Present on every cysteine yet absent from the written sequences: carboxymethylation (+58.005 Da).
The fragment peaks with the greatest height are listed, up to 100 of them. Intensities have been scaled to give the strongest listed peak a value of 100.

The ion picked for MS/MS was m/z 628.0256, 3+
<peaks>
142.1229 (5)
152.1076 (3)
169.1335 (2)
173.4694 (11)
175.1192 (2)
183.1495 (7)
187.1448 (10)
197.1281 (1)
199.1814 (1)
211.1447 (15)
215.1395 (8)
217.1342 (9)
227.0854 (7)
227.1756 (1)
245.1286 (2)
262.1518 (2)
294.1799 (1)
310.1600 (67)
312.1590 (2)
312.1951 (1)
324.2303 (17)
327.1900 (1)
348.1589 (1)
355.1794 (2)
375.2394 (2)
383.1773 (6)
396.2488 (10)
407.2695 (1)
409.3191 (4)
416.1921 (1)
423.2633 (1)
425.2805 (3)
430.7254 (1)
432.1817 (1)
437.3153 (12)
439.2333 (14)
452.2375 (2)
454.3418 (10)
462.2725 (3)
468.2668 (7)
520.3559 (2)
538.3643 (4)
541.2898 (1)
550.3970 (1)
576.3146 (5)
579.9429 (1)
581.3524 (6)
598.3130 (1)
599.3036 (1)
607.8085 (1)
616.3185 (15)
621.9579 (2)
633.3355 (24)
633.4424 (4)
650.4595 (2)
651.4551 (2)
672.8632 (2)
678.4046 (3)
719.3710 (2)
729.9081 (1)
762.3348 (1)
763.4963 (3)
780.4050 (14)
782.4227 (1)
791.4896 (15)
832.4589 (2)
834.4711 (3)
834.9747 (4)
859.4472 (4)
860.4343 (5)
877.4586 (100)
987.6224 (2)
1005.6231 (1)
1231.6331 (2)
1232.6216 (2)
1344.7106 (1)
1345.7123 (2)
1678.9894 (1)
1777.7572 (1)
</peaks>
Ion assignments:
175.12 → y1 +R
262.15 → y2 +S
375.24 → y3 +I
462.27 → y4 +S
576.31 → y5 +N
633.34 → y6 +G
780.41 → y7 +F
877.46 → y8 +P
439.23 → y8(2+)
1231.63 → y9 +K[Biotin]
616.32 → y9(2+)
1344.71 → y10 +L
672.86 → y10(2+)
834.47 → y13(2+) +PLI
215.14 → b2 +LT
312.20 → b3 +P
425.28 → b4 +L
538.36 → b5 +I
651.46 → b6 +L
1005.62 → b7 +K[Biotin]
245.13 → y2-NH3
859.45 → y8-H2O
860.43 → y8-NH3
430.73 → y8-NH3(2+)
607.81 → y9-NH3(2+)
197.13 → b2-H2O
294.18 → b3-H2O
407.27 → b4-H2O
520.36 → b5-H2O
633.44 → b6-H2O
987.62 → b7-H2O
187.14 → a2
183.15 → PL-CO internal
199.18 → LI-CO internal
211.14 → PL internal
227.18 → LI internal
324.23 → PLI internal
437.32 → PLIL internal
452.24 → K[Biotin]P internal
468.27 → LK[Biotin] internal
581.35 → ILK[Biotin] internal
599.30 → K[Biotin]PF internal
678.40 → ILK[Biotin]P internal
791.49 → PLILK[Biotin] internal
834.97 → y13(2+) 13C
Leading candidate: LTPLILK[Biotin]PFGNSISR
Probability: 0.90
Modified residues: biotinylation on K7 | Monoisotopic mass: 1881.0546 Da | Error: +0.2 ppm | Explained intensity: 67% | Backbone bonds with an ion: 13 of 14 | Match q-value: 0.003 | Source protein: Delta(14)-sterol reductase LBR (LBR, Q14739) | Species: Homo sapiens | Precursor neutral mass: 1881.055 Da

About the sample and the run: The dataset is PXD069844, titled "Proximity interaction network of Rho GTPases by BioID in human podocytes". organism=Homo sapiens. Proteins were subjected to digestion with trypsin. MS/MS acquired on Orbitrap Fusion.